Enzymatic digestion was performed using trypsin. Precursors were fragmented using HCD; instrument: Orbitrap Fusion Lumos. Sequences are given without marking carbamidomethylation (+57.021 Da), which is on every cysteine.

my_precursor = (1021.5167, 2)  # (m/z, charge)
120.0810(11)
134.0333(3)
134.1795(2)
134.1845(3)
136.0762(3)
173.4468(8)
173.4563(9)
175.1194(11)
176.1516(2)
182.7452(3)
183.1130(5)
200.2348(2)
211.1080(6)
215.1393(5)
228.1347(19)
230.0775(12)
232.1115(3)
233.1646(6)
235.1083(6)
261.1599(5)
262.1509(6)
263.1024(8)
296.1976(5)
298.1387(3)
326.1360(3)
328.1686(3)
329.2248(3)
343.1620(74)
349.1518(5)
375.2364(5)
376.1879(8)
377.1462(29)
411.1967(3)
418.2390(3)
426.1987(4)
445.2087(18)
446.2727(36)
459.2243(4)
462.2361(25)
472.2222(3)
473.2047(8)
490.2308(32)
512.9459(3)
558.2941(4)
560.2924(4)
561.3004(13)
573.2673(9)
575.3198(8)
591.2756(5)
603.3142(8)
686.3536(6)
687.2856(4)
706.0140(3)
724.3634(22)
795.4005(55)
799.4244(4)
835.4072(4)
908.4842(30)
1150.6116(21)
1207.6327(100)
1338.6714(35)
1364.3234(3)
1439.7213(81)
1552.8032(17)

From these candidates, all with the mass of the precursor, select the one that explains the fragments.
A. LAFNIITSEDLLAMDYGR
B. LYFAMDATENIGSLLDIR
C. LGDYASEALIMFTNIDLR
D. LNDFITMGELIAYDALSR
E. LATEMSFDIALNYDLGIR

LNDFITMGELIAYDALSR (D).

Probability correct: 99%
Marked peaks:
y1 +R 175.12
y2 +S 262.15
y3 +L 375.24
y4 +A 446.27
y5 +D 561.30
y6 +Y 724.36
y7 +A 795.40
y8 +I 908.48
y10 +EL 1150.61
y11 +G 1207.63
y12 +M 1338.67
y13 +T 1439.72
y14 +I 1552.80
b2 +LN 228.13
b3 +D 343.16
b4 +F 490.23
b5 +I 603.31
b7 +TM 835.41
b2-NH3 211.11
b3-NH3 326.14
b4-H2O 472.22
b4-NH3 473.20
b6-H2O 686.35
a4 462.24
a5 575.32
internal IT 215.14
internal ND 230.08
internal FI-CO 233.16
internal AY 235.11
internal FI 261.16
internal DF 263.10
internal DFI 376.19
internal NDF 377.15
imm(F) 120.08
imm(Y) 136.08